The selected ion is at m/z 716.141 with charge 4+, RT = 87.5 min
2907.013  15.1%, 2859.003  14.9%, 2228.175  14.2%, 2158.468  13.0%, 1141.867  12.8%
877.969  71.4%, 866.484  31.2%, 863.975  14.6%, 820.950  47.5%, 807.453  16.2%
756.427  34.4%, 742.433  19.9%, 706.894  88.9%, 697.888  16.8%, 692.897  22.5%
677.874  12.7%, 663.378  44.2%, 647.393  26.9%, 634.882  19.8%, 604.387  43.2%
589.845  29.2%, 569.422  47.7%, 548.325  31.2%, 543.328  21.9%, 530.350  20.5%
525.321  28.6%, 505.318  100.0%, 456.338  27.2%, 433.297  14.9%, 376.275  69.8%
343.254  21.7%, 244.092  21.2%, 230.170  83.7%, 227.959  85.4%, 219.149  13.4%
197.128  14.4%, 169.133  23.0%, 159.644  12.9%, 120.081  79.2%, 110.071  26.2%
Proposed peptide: [TMT6plex]-YALK[TMT6plex]DEFSVENLQDFVEK[TMT6plex] (confident, 99%)
Mods: a TMT 6/10/11-plex tag on the N-terminus, a TMT 6/10/11-plex tag on K4 and a TMT 6/10/11-plex tag on K18; Calculated mass: 2860.5467 Da; Backbone bonds with an ion: 11 of 17; Neutral mass: 2860.535 Da; Order not fixed by the main ion series: Y1-D5, L12-Q13, D14-F15
Assigned peaks:
mz,ion
120.08,Imm-F
230.17,intact tag
244.09,int. EN
376.28,y1
505.32,y2
525.32,b5++
589.85,b6++
604.39,y3
663.38,b7++
697.89,b8-H2O++
706.89,b8++
756.43,b9++
820.95,b10++
866.48,y5
877.97,b11++

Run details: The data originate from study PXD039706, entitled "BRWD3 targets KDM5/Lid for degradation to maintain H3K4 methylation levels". Derived from Drosophila melanogaster. Protease: trypsin. Precursors were fragmented using HCD; instrument: Orbitrap Fusion.